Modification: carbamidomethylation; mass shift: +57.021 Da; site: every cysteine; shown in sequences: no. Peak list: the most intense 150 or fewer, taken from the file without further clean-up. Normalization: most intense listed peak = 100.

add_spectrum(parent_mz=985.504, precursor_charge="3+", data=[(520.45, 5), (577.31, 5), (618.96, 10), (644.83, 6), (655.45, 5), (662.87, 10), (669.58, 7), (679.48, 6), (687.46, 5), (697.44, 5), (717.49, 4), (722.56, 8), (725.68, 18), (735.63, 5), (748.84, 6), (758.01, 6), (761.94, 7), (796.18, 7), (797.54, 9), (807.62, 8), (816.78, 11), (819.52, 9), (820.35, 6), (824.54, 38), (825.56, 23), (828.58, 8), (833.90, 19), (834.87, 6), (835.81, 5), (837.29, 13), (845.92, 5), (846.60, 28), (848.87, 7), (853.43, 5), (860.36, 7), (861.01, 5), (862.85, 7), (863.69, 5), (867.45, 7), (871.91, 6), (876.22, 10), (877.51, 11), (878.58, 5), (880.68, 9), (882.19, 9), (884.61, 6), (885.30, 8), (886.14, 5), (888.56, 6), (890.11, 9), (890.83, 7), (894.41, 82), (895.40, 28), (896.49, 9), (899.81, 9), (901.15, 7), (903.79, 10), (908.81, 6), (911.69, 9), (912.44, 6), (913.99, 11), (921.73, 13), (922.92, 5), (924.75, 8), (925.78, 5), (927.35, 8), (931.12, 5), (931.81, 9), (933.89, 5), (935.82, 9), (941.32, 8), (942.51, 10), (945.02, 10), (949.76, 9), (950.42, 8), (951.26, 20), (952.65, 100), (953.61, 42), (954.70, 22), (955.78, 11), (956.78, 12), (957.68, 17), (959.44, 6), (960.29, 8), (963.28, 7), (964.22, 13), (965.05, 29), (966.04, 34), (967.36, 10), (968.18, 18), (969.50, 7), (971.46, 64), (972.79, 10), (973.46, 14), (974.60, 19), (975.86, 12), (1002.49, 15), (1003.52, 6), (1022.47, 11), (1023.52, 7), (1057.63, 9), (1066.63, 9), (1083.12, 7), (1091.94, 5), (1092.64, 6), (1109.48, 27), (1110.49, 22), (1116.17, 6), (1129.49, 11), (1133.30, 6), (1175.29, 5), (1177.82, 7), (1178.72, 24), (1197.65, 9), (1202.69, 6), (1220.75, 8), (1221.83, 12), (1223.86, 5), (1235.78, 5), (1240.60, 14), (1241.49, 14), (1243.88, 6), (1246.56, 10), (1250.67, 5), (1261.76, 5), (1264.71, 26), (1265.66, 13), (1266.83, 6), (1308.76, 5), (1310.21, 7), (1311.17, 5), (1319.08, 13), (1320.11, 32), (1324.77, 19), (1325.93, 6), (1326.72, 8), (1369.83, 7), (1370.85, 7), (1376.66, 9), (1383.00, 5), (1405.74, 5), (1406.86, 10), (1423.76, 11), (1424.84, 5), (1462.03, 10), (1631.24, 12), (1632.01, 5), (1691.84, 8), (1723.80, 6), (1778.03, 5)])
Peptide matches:
1. RQAQQIVQPQSPVAVSQSKPGCFDNGK | very high
Share of listed intensity explained: 28% | Neutral mass: 2953.490 Da
Fragment assignments: 797.54 = y15++ or y7+, 824.54 = b7+, 825.56 = b7+ isotope, 845.92 = y16++, 894.41 = y8+, 895.40 = y8+ isotope, 952.65 = b8+, 967.36 = b18++, 1022.47 = y9+, 1023.52 = y9+ isotope, 1109.48 = y10+, 1110.49 = y10+ isotope, 1177.82 = b10+, 1261.76 = b23++, 1264.71 = b11+, 1265.66 = b11+ isotope, 1319.08 = b24++, 1324.77 = y12+, 1325.93 = y12+ isotope, 1376.66 = b25++, 1423.76 = y13+, 1424.84 = y13+ isotope, 1778.03 = y17+

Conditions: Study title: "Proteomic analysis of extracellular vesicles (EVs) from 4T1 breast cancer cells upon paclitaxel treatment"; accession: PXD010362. Material from Mus musculus was analysed. Conditions of this sample: strain: 4T1; material: extracellular vesicles; treatment: vehicle (cremophor); time: 72 h; medium: EV-depleted medium with 5% FBS. The measurements were made on LTQ Orbitrap Elite. Low-resolution MS/MS; allow 0.5 m/z on fragment masses.